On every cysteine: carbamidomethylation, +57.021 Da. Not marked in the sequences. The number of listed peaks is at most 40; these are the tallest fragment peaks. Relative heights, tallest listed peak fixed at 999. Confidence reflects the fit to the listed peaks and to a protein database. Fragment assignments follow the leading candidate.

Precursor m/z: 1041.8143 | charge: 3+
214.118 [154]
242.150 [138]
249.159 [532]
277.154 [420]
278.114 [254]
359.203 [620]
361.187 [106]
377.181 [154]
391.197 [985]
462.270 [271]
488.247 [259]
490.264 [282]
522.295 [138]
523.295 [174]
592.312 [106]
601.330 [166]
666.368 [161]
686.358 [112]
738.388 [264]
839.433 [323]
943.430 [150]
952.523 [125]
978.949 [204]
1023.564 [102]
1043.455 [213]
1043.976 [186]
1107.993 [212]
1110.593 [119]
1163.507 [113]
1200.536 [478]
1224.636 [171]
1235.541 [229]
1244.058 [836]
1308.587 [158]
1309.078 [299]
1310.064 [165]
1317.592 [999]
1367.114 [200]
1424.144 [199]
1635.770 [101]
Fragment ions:
y3 +PSR 359.203
y4 +E 488.247
y5 +L 601.330
y6 +H 738.388
y7 +T 839.433
y8 +I 952.523
y9 +A 1023.564
y10 +S 1110.593
y11 +N 1224.636
y14 +NCH 1635.770
y16++ +SY 943.430
y17++ +A 978.949
y18++ +E 1043.455
y19++ +E 1107.993
y21++ +GQ 1200.536
y22++ +S 1244.058
y23++ +F 1317.592
y24++ +V 1367.114
y25++ +N 1424.144
b2 +LY 277.154
b3 +N 391.197
b4 +V 490.264
y6-NH3++ 361.187
y20-NH3++ 1163.507
y22-NH3++ 1235.541
y23-NH3++ 1309.078
b12-NH3 1308.587
b23-NH3++ 1310.064
a2 249.159
a4 462.270
int NV 214.118
int YN 278.114
int YNV 377.181
Match: LYNVFSGQEEASYNCHNSAITHLEPSR
Estimated probability: 99%
PTMs: only the fixed ones
Chemical formula: C134H199N39O46S
Mass error: +1.9 ppm
Matched intensity: 91%
Protein match: DDB1- and CUL4-associated factor 1 (DCAF1, Q9Y4B6)
Residues: 1119-1145
Organism: Homo sapiens
Neutral mass: 3122.421 Da
Order not shown by the fragments: L1-Y2, G7-Q8, S12-Y13, N14-H16, P25-R27

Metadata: The biological source of the sample is Homo sapiens. Sample conditions: strain: LoVo. Cleavage enzyme: trypsin. Fragmentation was done with HCD.